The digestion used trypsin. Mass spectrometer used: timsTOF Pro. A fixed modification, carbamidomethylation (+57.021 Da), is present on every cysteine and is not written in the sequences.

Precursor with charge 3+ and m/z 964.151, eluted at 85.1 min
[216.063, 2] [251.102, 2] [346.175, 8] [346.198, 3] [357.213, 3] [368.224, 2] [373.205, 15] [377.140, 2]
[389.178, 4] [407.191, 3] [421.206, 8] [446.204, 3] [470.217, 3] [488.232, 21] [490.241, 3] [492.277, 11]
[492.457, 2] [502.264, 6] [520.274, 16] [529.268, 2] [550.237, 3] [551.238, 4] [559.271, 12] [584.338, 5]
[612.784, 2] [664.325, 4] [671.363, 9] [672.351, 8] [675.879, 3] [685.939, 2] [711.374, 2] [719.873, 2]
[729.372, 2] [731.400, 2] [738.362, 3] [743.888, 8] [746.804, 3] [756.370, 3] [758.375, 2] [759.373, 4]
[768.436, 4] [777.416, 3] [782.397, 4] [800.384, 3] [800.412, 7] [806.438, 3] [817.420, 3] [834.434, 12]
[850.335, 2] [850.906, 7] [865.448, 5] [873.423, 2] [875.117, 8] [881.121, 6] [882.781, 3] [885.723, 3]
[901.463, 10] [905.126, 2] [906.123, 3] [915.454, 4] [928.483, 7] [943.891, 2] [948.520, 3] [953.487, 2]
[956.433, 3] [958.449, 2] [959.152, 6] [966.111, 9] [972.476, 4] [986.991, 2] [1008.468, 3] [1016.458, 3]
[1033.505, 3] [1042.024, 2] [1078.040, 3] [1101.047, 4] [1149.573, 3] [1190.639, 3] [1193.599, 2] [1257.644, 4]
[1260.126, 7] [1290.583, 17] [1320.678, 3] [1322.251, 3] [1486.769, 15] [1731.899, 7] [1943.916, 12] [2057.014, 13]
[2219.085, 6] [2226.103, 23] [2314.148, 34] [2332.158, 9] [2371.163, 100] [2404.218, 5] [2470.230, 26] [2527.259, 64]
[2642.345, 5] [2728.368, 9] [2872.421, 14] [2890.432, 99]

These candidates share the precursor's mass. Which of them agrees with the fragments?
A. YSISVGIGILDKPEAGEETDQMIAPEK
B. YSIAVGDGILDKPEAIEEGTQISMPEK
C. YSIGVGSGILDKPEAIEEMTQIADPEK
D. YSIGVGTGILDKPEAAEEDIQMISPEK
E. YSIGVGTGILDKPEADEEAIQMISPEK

C fits best.

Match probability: 0.99
Fragment assignments: {"2371.163": "y22", "2890.432": "precursor", "2527.259": "y24", "2314.148": "y21", "2470.230": "y23", "488.232": "y4", "1290.583": "y11", "520.274": "b5", "373.205": "y3", "2057.014": "y18", "559.271": "y5", "1943.916": "y17", "834.434": "b9", "492.277": "a5", "901.463": "y8", "2332.158": "b22", "346.175": "b3-H2O", "672.351": "y6", "421.206": "b4", "850.906": "y15²⁺", "800.412": "y7", "502.264": "b5-H2O", "2219.085": "b21", "865.448": "b17²⁺", "1101.047": "b21-H2O²⁺", "664.325": "b7", "972.476": "y17²⁺", "782.397": "y7-H2O", "357.213": "int(LDK)", "806.438": "a9", "1190.639": "b12", "470.217": "y4-H2O", "1320.678": "y25²⁺", "986.991": "b19-NH3²⁺", "251.102": "b2", "1193.599": "b23-NH3²⁺"}